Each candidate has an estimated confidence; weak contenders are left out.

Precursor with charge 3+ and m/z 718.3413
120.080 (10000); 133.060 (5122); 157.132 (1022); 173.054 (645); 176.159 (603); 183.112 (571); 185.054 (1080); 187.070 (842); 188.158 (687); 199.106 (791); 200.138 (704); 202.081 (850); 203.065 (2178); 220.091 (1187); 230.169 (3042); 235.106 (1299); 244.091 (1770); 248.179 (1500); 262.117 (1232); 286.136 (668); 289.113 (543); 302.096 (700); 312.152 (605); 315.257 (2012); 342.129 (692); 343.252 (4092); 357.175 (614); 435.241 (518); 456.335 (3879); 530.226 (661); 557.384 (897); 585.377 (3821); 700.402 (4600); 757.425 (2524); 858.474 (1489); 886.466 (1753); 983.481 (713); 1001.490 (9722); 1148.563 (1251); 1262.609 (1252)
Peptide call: (tmt)-LLEDGEDFNLGDALDSSN (99%)
Modified residues: a TMT 6/10/11-plex tag on the N-terminus; Elemental formula: C88[13C]4H142N21[15N]O37; Calculated mass: 2152.0011 Da; Share of listed intensity explained: 86%; Taxon: Homo sapiens; Termini: one end was not made by the enzyme
Fragment annotation: 133.060 y(1) +N, 220.091 y(2) +S, 343.252 b(1) +(tmt)-L, 456.335 b(2) +L, 585.377 b(3) +E, 700.402 b(4) +D, 757.425 b(5) +G, 886.466 b(6) +E, 1001.490 b(7) +D, 1148.563 b(8) +F, 1262.609 b(9) +N, 202.081 y(2)-H2O, 203.065 y(2)-NH3, 289.113 y(3)-H2O, 983.481 b(7)-H2O, 315.257 a(1), 557.384 a(3), 858.474 a(6), 173.054 internal DG, 187.070 internal GE, 244.091 internal GDA, 262.117 internal FN, 286.136 internal LGD, 302.096 internal EDG, 357.175 internal LGDA, 120.080 Imm-F, 230.169 intact tag

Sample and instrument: The sample comes from Homo sapiens. The sample: strain: KKU-100; material: biliary tract cancer cells; extract: IMAC phosphopeptide enrichment. The digesting enzyme was trypsin. Instrument used: Q Exactive.